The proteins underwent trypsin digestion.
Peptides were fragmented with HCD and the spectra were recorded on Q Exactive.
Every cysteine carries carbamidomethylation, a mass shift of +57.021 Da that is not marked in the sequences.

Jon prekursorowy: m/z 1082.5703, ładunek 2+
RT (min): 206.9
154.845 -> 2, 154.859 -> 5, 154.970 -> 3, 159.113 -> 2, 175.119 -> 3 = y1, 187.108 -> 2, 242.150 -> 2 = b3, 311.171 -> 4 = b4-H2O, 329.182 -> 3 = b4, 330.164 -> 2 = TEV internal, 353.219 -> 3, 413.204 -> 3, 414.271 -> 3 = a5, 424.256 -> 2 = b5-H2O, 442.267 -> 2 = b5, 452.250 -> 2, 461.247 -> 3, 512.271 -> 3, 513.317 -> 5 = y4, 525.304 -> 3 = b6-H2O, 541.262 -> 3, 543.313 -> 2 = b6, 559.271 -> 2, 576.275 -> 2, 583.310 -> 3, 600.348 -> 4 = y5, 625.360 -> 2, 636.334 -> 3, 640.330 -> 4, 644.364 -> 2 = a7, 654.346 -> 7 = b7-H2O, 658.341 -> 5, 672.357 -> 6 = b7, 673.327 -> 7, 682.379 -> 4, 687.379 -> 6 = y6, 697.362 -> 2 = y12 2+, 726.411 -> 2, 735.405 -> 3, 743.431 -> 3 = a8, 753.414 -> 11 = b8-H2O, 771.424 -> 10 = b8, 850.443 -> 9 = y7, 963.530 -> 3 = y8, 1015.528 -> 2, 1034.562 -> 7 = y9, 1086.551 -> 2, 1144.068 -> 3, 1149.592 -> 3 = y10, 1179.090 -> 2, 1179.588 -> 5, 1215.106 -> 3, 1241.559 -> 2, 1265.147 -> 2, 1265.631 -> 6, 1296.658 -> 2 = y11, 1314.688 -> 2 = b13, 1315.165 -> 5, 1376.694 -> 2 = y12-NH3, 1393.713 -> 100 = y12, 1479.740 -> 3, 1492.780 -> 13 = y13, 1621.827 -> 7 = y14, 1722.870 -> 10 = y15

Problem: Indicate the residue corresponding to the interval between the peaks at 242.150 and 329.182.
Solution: Observed difference: 87.032. Matching residue: serine (S). Residue mass: 87.032.

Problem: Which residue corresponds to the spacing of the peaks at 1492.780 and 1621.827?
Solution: The two peaks differ by 129.047; this matches glutamate (E), residue mass 129.043.

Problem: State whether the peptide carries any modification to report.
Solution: No reportable modification.

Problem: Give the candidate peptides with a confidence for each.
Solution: LGASLTEVPFDAIYSSPLQR
Certainty: 99%
Could also be: none found

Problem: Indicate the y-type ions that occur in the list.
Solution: y1, y4, y5, y6, y7, y8, y9, y10, y11, y12, y13, y14 and y15.